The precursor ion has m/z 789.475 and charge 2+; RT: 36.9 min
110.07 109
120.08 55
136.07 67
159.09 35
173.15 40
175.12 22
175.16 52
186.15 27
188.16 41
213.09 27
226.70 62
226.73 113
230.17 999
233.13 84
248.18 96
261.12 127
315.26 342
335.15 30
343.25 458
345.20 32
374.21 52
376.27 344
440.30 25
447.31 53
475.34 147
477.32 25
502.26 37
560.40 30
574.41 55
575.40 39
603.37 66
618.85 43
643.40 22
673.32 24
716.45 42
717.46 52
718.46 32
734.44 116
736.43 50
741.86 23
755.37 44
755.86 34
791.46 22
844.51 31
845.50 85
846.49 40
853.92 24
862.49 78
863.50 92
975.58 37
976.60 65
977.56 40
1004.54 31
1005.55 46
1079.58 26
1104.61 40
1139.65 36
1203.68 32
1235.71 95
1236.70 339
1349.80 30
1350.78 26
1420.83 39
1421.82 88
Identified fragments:
Y immonium 136.07
whole tag 230.17
a1+ 315.26
b1+ 343.25
internal PYL 374.21
y1+ 376.27
b2+ 440.30
y2+ 475.34
internal PYLQ 502.26
y3+ 574.41
b3+ 603.37
b4+ 716.45
y4+ 734.44
b5+ 844.51
y5+ 862.49
y6+ 975.58
b6+ 1004.54
y8+ 1235.71
Best hit: (tmt)-LPYLQC(cam)VVK(tmt) - high, 99%
Formula: C68[13C]8H126N14[15N]2O17S
Calculated mass: 1576.9417 Da
Bonds covered: 8 of 8

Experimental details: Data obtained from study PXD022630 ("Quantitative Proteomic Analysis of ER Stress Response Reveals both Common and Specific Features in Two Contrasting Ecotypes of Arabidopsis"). The sample was taken from Arabidopsis thaliana. The sample: material: whole seedlings. Digestion was done with trypsin. Measured on Q Exactive (HCD).